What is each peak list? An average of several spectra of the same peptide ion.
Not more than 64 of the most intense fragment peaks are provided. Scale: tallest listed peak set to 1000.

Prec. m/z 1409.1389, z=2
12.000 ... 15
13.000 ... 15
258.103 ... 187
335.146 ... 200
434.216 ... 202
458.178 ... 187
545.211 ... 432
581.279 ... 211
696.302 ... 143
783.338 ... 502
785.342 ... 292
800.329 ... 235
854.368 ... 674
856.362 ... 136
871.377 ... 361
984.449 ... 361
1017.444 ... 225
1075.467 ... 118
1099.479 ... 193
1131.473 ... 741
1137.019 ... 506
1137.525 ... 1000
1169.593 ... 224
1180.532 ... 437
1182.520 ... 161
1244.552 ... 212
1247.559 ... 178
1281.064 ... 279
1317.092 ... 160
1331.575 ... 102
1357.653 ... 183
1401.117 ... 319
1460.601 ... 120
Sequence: DAAEASPGTALDMTELLGGYASDFVC(+57.02)R
Match probability: 0.99
Theoretical neutral mass: 2816.2633 Da | Cleavages seen: 18 of 26 | Species: Zea mays
Fragment matches: 335.146 is y2 +C(+57.02)R, 434.216 is y3 +V, 581.279 is y4 +F, 696.302 is y5 +D, 783.338 is y6 +S, 854.368 is y7 +A, 1017.444 is y8 +Y, 1131.473 is y10 +GG, 1244.552 is y11 +L, 1357.653 is y12 +L, 1137.019 is y21^2, 1180.532 is y22^2 +S, 258.103 is b3 +DAA, 458.178 is b5 +EA, 545.211 is b6 +S, 800.329 is b9 +PGT, 871.377 is b10 +A, 984.449 is b11 +L, 1099.479 is b12 +D, 1331.575 is b14 +MT, 1460.601 is b15 +E, 1137.525 is y21^2+i

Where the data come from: Material from Zea mays was analysed. Dissociation method: CID.